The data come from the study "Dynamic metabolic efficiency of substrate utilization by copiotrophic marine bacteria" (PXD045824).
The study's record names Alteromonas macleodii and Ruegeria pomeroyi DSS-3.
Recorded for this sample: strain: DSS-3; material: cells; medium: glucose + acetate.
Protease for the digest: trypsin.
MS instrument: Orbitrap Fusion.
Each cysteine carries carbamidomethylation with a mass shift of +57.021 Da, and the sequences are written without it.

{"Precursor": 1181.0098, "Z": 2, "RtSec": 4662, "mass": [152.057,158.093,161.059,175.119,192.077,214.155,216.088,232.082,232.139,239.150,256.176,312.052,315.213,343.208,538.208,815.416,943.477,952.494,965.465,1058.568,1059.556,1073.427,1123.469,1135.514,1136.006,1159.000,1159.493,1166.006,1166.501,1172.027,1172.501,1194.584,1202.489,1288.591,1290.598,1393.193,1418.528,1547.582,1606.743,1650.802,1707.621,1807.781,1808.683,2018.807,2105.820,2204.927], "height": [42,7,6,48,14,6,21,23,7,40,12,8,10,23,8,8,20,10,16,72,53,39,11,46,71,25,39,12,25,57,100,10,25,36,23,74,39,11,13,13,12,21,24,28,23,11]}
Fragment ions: 175.119 is y1 | 232.139 is y2 | 1073.427 is y9 | 1202.489 is y10 | 1418.528 is y12 | 1547.582 is y13 | 1707.621 is y14 | 1808.683 is y15 | 2018.807 is y17 | 2105.820 is y18 | 256.176 is b2 | 343.208 is b3 | 943.477 is b8 | 1288.591 is b11 | 158.093 is y1-NH3 | 538.208 is y4-NH3 | 239.150 is b2-NH3 | 315.213 is a3 | 1172.501 is p-NH3++
Match: VRSPLTCESEEGVCAMCYGR
How sure: very strong
Precursor error: +1.4 ppm; Precursor neutral mass: 2360.005 Da